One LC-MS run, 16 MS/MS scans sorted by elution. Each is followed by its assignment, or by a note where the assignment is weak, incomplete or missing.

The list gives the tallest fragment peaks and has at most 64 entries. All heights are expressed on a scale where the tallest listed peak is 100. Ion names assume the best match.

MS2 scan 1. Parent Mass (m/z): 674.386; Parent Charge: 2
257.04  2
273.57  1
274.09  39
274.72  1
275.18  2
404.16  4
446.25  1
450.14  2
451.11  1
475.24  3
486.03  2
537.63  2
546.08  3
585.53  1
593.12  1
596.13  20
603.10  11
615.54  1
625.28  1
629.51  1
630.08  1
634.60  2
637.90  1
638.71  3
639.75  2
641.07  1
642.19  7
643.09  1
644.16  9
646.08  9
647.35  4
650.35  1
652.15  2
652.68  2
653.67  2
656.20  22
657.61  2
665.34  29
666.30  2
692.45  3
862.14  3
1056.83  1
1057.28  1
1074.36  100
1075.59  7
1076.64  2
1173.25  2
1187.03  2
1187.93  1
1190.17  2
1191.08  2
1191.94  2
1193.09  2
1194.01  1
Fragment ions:
y2-NH3: 257.04
y2: 274.09
y4: 486.03
b7²⁺: 537.63
y5: 642.19
y5 M+1: 643.09
prec-H2O²⁺: 665.34
b7: 1074.36
Match: (+304.21)-NSSIRPDVR
Chance of being right: 95%

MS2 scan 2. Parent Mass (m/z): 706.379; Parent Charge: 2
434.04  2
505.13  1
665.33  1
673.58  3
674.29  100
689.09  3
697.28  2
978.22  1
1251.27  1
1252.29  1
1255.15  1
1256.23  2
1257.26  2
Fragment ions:
b2: 505.13
prec-H2O²⁺: 697.28
Match: (+304.21)-EAIM(+15.99)TGQSVR
Chance of being right: 60%
Alternative assignments: another sequence or form, 40%

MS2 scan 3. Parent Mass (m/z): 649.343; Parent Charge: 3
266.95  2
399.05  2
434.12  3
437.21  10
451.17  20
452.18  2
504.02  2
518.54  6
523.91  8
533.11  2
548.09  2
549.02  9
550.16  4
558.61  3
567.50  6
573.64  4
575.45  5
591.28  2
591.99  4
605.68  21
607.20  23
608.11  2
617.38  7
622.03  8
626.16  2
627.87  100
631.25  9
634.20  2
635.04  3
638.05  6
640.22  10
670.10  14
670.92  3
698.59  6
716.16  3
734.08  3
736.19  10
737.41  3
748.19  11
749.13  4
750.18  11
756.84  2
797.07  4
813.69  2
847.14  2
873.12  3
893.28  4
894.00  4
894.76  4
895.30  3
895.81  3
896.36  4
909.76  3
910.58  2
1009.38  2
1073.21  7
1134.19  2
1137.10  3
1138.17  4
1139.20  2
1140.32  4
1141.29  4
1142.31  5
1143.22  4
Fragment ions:
y5²⁺: 437.21
y1: 451.17
y1 M+1: 452.18
b7²⁺: 605.68
y3: 607.20
y3 M+1: 608.11
y8-NH3²⁺ or y8-H2O²⁺: 631.25
a3 or y8²⁺: 640.22
b8²⁺: 670.10
b9²⁺: 698.59
y4: 736.19
y10²⁺: 756.84
Match: (+304.21)-ESM(+15.99)ELYHEGVK(+304.21)
Chance of being right: 99%

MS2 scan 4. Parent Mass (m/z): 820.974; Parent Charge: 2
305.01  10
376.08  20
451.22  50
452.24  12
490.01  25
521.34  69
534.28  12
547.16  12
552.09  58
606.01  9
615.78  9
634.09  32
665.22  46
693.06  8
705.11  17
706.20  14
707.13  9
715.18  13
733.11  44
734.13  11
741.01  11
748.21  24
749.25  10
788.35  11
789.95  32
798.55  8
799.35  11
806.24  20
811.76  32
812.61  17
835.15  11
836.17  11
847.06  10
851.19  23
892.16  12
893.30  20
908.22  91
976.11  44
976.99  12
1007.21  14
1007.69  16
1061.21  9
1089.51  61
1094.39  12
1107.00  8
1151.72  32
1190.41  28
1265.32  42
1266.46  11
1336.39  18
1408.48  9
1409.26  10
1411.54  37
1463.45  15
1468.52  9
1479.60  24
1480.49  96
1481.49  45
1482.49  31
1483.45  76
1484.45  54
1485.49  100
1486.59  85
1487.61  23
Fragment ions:
b1: 376.08
y1: 451.22
y1 M+1: 452.24
b2: 490.01
b3: 547.16
y2: 552.09
a4: 606.01
b4: 634.09
y3: 665.22
b5-H2O: 715.18
b5: 733.11
b5 M+1: 734.13
b6: 789.95
prec-H2O²⁺: 811.76
b7: 847.06
y5: 851.19
y6: 908.22
b8: 976.11
b8 M+1: 976.99
y7: 1007.21
b9: 1089.51
y8: 1094.39
y9: 1151.72
b10: 1190.41
y10: 1265.32
y10 M+1: 1266.46
Match: (+304.21)-ANGSVGGEITK(+304.21)
Chance of being right: 99%

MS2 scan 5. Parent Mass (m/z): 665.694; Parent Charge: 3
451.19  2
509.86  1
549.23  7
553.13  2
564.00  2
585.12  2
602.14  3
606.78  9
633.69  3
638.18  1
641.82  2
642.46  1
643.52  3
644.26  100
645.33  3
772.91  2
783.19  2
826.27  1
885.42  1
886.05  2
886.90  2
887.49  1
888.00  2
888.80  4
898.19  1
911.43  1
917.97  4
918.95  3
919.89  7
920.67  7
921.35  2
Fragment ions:
y1: 451.19
y6²⁺: 549.23
y7²⁺: 606.78
b4: 783.19
Match: (+304.21)-M(+15.99)TTEDRDYVIK(+304.21)
Chance of being right: 90%

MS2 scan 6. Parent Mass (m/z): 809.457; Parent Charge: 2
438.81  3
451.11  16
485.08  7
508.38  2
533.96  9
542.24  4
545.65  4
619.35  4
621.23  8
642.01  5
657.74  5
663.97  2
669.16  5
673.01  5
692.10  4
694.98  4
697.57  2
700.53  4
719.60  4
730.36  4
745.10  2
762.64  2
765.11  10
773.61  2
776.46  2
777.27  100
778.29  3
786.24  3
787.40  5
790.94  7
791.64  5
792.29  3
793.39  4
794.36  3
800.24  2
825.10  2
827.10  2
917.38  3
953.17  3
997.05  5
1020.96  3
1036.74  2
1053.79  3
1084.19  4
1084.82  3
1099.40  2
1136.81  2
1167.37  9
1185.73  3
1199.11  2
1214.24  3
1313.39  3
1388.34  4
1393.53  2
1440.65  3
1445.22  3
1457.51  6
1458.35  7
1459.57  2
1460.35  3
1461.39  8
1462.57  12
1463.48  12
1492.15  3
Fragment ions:
y1: 451.11
b2: 533.96
y3: 621.23
y4: 692.10
y5: 793.39
y5 M+1: 794.36
b4: 825.10
b8: 1167.37
Match: (+304.21)-NDQYTAGIK(+304.21)
Chance of being right: 90%

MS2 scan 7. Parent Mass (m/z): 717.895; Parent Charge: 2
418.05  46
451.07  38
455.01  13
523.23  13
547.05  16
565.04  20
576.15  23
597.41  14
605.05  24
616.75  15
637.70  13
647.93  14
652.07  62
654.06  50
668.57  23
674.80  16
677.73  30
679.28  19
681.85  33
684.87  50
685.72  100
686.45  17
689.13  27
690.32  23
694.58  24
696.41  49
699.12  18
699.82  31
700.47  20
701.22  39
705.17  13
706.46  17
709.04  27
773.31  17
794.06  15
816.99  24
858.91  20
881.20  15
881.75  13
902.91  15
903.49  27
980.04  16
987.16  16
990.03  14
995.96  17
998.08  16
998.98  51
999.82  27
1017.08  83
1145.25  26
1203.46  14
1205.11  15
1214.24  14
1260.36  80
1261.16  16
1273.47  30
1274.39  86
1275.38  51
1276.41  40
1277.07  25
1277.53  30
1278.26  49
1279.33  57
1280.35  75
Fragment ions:
b1: 418.05
b3: 576.15
b4: 689.13
y9: 1017.08
b8: 1145.25
b9: 1260.36
b9 M+1: 1261.16
Match: (+304.21)-LSAIQQAEDR
Chance of being right: 90%

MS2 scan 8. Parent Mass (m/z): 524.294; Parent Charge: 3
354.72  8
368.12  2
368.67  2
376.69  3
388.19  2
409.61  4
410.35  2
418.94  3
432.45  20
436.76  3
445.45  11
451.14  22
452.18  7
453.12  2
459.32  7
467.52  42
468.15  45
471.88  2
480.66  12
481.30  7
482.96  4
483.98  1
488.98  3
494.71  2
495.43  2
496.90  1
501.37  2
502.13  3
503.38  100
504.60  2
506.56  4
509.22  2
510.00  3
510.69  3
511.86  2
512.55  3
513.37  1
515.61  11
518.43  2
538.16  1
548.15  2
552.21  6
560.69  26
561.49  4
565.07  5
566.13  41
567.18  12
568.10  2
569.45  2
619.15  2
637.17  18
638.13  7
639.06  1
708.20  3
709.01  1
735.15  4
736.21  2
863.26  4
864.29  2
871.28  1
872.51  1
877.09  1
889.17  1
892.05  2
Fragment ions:
y4²⁺: 354.72
b4²⁺: 368.12
b5²⁺: 432.45
y1: 451.14
b6²⁺: 468.15
b7²⁺: 503.38
b8²⁺ or y8²⁺: 560.69
y2: 566.13
y2 M+1: 567.18
y3: 637.17
y3 M+1: 638.13
y4: 708.20
y4 M+1: 709.01
b4: 735.15
b4 M+1: 736.21
b5: 863.26
b5 M+1: 864.29
Match: (+304.21)-FGPEQAADK(+304.21)
Chance of being right: 99%

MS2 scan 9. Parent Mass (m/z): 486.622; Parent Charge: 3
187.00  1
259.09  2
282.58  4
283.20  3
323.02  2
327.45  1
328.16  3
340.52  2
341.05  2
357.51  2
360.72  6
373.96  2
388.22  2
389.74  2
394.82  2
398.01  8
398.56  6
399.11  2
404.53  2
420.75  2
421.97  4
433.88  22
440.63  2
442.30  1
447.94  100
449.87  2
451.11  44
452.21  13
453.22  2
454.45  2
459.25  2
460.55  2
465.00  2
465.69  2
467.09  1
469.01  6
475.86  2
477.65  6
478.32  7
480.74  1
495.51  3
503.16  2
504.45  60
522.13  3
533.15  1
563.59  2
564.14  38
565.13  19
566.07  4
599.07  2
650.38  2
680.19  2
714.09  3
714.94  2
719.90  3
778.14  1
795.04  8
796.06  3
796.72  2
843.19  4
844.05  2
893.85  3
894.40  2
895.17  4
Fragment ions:
y2²⁺: 282.58
b4²⁺: 398.01
b5²⁺: 447.94
y1: 451.11
y1 M+1: 452.21
b6²⁺: 504.45
y2: 564.14
y2 M+1: 565.13
b3: 680.19
b4: 795.04
b4 M+1: 796.06
Match: (+304.21)-DIM(+15.99)DVIK(+304.21)
Chance of being right: 95%

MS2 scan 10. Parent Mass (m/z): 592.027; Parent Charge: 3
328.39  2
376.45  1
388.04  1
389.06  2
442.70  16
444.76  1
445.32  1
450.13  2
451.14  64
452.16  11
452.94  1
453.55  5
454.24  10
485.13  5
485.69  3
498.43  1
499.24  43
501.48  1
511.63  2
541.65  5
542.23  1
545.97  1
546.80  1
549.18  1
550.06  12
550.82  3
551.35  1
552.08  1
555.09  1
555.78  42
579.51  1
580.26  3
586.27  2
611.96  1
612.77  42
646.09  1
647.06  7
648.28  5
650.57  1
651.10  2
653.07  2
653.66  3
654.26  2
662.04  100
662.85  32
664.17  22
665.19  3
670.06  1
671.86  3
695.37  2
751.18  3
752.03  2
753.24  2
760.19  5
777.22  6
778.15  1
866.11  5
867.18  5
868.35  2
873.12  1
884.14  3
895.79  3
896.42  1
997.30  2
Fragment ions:
b5²⁺: 442.70
y1: 451.14
y1 M+1: 452.16
b6²⁺: 499.24
y2: 550.06
b7²⁺: 555.78
b8²⁺: 612.77
b9²⁺: 662.04
y3: 664.17
y3 M+1: 665.19
y4: 777.22
y4 M+1: 778.15
b5: 884.14
Match: (+304.21)-HVDVEIINVK(+304.21)
Chance of being right: 99%

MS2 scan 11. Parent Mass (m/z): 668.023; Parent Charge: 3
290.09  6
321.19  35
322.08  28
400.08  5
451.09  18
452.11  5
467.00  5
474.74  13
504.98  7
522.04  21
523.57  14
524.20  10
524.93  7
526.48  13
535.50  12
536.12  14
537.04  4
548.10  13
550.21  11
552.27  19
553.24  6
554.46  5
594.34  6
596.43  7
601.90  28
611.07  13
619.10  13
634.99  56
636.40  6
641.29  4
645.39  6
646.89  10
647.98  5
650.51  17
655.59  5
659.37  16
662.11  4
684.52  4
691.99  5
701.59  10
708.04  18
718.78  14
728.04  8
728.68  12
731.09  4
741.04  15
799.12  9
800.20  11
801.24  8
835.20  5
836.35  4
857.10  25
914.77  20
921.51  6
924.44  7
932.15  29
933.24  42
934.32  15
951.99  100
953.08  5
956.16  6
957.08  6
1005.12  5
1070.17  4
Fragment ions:
y2: 290.09
y8²⁺: 467.00
y9²⁺: 535.50
b7²⁺: 536.12
b9-H2O²⁺: 611.07
y11²⁺: 636.40
b11²⁺: 718.78
b13²⁺: 857.10
b14²⁺: 914.77
b6: 933.24
b6 M+1: 934.32
Match: (+304.21)-AELLSDHPAVVFEDR
Chance of being right: 90%

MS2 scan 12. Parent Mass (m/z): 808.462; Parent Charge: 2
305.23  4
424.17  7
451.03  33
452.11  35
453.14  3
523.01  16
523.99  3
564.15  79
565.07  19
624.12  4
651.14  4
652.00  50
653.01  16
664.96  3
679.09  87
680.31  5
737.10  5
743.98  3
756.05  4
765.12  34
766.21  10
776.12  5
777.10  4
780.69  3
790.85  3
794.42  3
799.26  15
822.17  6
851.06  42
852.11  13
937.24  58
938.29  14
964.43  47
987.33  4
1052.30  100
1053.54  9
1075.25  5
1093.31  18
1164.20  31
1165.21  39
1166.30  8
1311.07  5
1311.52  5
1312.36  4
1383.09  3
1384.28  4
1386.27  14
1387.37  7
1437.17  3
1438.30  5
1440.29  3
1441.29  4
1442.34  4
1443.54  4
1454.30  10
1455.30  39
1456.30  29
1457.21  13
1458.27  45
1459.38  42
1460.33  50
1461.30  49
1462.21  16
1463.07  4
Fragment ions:
a1: 424.17
y1: 451.03
b1: 452.11
b1 M+1: 453.14
b2: 523.01
b2 M+1: 523.99
y2: 564.15
y2 M+1: 565.07
a3: 624.12
b3: 652.00
b3 M+1: 653.01
y3: 679.09
a4: 737.10
b4: 765.12
b4 M+1: 766.21
y4-H2O: 776.12
prec-H2O²⁺: 799.26
b5: 822.17
y5: 851.06
y5 M+1: 852.11
b6: 937.24
b6 M+1: 938.29
y6: 964.43
b7: 1052.30
y7-H2O: 1075.25
y7: 1093.31
y8: 1164.20
b8: 1165.21
b8 M+1: 1166.30
Match: (+304.21)-FAEIGDDLK(+304.21)
Chance of being right: 99%

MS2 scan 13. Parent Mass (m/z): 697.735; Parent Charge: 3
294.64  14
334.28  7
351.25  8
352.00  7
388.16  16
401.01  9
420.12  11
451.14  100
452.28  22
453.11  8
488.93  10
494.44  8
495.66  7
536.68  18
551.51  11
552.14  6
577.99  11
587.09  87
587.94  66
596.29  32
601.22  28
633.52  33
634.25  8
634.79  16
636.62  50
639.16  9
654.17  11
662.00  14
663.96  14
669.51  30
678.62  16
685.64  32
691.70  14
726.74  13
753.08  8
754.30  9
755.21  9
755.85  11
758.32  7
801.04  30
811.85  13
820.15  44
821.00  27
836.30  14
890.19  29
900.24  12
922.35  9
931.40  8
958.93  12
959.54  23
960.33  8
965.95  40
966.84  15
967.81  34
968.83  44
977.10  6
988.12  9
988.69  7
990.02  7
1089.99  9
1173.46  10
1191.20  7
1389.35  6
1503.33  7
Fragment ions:
y2²⁺: 294.64
y6³⁺: 334.28
b4²⁺: 388.16
y4²⁺ or y8³⁺: 401.01
b1: 420.12
y1: 451.14
y1 M+1: 452.28
b6²⁺: 488.93
b7-H2O²⁺: 536.68
b8-H2O²⁺: 587.09
b8²⁺: 596.29
y8²⁺: 601.22
b9-H2O²⁺: 636.62
b3: 662.00
prec-H2O³⁺: 691.70
y4: 801.04
b12-H2O²⁺: 811.85
y12²⁺: 836.30
b5: 890.19
y5: 900.24
b6: 977.10
b8: 1191.20
b10: 1389.35
b11: 1503.33
Match: (+304.21)-DLELDSLTVVNHK(+304.21)
Chance of being right: 99%

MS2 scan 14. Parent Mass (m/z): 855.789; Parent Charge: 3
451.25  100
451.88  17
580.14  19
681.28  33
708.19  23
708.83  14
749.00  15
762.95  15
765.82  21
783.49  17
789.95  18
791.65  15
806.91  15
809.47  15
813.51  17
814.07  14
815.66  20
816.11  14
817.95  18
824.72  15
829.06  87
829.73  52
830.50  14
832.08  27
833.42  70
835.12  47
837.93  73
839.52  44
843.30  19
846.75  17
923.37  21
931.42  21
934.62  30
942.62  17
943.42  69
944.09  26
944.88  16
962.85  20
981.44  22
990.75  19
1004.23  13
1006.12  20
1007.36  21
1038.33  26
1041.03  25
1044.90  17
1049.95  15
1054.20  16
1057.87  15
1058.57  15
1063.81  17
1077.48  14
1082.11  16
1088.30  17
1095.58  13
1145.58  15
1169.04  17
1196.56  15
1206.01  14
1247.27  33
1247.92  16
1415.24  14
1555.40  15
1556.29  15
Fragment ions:
y1: 451.25
y2: 580.14
y3: 681.28
b10²⁺: 708.19
b12²⁺: 829.06
b14²⁺: 943.42
b16²⁺: 1057.87
Match: (+304.21)-VVGDM(+15.99)ALYM(+15.99)VQNNLTEK(+304.21)
Chance of being right: 90%

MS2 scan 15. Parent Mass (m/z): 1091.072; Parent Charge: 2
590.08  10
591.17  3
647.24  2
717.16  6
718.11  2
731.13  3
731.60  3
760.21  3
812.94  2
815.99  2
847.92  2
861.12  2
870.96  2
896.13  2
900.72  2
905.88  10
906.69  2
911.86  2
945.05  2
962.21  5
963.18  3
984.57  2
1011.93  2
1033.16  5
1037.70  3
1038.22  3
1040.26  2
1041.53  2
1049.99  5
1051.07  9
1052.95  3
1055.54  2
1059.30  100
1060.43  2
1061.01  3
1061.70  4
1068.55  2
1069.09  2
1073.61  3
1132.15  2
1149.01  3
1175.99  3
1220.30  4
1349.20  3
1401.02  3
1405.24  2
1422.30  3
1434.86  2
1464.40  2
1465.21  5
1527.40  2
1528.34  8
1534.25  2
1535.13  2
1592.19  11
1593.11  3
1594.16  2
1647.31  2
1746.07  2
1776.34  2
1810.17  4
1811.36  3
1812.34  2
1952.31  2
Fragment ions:
b6: 847.92
y13: 1535.13
y14: 1592.19
Match: (+304.21)-GIDGISM(+15.99)IELDQTDVVR
Chance of being right: 90%

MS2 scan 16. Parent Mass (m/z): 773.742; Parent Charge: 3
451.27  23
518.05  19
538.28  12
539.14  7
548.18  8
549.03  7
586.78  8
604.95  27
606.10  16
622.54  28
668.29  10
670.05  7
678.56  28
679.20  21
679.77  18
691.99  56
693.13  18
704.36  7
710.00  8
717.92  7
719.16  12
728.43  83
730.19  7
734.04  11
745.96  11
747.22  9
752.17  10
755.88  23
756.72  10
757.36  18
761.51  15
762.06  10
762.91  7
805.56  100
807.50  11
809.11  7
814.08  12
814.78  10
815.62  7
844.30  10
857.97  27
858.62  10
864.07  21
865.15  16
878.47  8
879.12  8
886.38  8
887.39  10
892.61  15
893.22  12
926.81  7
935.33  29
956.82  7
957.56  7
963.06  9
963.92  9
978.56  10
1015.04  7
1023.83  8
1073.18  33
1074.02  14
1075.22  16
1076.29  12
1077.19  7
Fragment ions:
y4: 518.05
y5: 604.95
y12²⁺: 622.54
y6: 691.99
y6 M+1: 693.13
b10²⁺: 728.43
b12-H2O²⁺: 805.56
b12²⁺ or b4-NH3: 814.08
b13²⁺: 857.97
y8: 864.07
b15-H2O²⁺: 956.82
y9: 963.06
b17²⁺: 1073.18
b6: 1075.22
Match: (+304.21)-WVQIDEPALVTASSEDVR
Chance of being right: 99%

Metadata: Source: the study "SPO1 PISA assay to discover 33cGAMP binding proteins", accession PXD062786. The sample derives from Bacillus phage SPO1. The study asks which proteins in Bacillus phage SPO1-infected cell lysate bind the bacterial immune signal 3′3′-cGAMP, as part of discovering the anti-CBASS protein Acb4. Lysates were incubated with buffer, 3′3′-cGAMP or 3′3′-cGG, heated across a temperature gradient, and the soluble proteins were compared by TMT-multiplexed proteome integral solubility alteration (PISA) proteomics. Digestion enzyme: trypsin. Spectra were acquired by CID fragmentation; the instrument was Orbitrap Eclipse. MS2 resolution: low (0.5 m/z tolerance).